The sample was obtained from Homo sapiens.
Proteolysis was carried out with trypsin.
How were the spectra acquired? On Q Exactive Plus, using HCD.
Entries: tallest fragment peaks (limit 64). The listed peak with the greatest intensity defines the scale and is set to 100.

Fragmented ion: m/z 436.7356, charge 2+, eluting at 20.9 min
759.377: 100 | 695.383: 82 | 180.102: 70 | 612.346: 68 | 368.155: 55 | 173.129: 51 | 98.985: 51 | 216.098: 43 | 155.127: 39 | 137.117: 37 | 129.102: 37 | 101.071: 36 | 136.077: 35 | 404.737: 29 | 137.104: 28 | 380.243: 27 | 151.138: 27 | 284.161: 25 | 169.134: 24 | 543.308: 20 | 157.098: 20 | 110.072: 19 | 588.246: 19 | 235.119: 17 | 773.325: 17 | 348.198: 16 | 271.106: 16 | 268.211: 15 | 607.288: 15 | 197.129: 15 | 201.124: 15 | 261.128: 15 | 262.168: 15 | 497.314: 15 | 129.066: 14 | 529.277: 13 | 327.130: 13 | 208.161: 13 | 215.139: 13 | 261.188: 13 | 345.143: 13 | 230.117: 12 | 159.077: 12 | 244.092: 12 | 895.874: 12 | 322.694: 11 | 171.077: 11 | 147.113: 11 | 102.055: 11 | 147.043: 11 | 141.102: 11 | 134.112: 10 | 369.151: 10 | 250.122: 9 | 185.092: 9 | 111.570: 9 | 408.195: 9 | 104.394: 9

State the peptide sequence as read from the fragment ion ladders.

Precursor m/z 436.7356, charge 2+, neutral mass 871.457 Da.

The y ions, taken from the C-terminus, build up from water plus a proton (19.018):
y1 155.127: +136.109 = K(+8.01)
y2 268.211: +113.084 = L/I
y4 497.314: +229.103 = a gap consistent with Q + T
y5 612.346: +115.032 = D
y6 759.377: +147.031 = M(+15.99)
Beyond the last y ion, up to the whole peptide (MH+): 113.09 = L/I

Combined: LM[+15.9949]D<229.103>LK[+8.0142]. These steps give only the mass of each gap. Mass does not tell L from I, so L stands for either.

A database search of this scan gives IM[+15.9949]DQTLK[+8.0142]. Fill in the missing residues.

QT weighs 229.106, for the gap of 229.103.
Its calculated mass is 871.456 Da, and the precursor gives 871.457.

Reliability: 99%
Assignments: 759.377 y6; 695.383 y6-CH4SO; 612.346 y5; 155.127 y1; 137.117 y1-H2O; 101.071 immonium Q; 404.737 prec-CH4SO++; 268.211 y2; 197.129 b2-CH4SO; 261.128 b2; 497.314 y4